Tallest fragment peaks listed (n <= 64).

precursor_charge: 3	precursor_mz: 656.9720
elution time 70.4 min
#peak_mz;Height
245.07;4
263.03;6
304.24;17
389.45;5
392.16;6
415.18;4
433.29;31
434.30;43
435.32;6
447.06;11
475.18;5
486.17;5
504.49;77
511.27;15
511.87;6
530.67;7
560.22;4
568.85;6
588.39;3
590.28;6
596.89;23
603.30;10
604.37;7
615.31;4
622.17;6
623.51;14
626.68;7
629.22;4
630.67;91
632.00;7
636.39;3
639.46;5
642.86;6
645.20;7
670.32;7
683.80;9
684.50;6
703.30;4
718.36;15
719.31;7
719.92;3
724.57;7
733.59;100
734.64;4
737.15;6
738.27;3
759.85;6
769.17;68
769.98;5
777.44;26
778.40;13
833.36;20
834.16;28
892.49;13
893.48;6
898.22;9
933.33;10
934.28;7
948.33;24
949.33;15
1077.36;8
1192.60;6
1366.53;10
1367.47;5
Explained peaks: 304.24: y2 +ER, 433.29: y3 +E, 504.49: y4 +A, 603.30: y5 +V, 718.36: y6 +D, 948.33: y8 +DD, 1077.36: y9 +E, 1192.60: y10 +D, 596.89: y10++, 670.32: y11++ +F, 719.92: y12++ +V, 434.30: b1 +(tmtpro)-E, 630.67: b3 +PV, 777.44: b4 +F, 892.49: b5 +D, 447.06: b5++, 511.27: b6++ +E, 568.85: b7++ +D, 1366.53: b9 +DD, 683.80: b9++, 733.59: b10++ +V, 769.17: b11++ +A, 898.22: b13++ +EE, 415.18: y3-H2O, 486.17: y4-H2O, 833.36: y7 or b12++, 435.32: b1 13C, 719.31: y6 13C, 778.40: b4 13C, 893.48: b5 13C, 949.33: y8 13C, 1367.47: b9 13C
Candidate sequences:
1. (tmtpro)-EPVFDEDDDVAEER (high)
Molecular formula: C77[13C]7H126N18[15N]2O34
Cleavages seen: 13 of 13
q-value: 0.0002
Source protein: Retinal-specific phospholipid-transporting ATPase ABCA4 (Abca4, O35600)

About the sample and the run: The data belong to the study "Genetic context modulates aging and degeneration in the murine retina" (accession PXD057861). Derived from Mus musculus. Sample conditions: material: retina; mixed conditions: nine mouse strains at 4, 12 and 18 months, both sexes, plus pooled carrier channel. Digested with trypsin. Instrument: Orbitrap Eclipse (fragmentation by CID). Expect fragment mass errors of up to 0.5 m/z.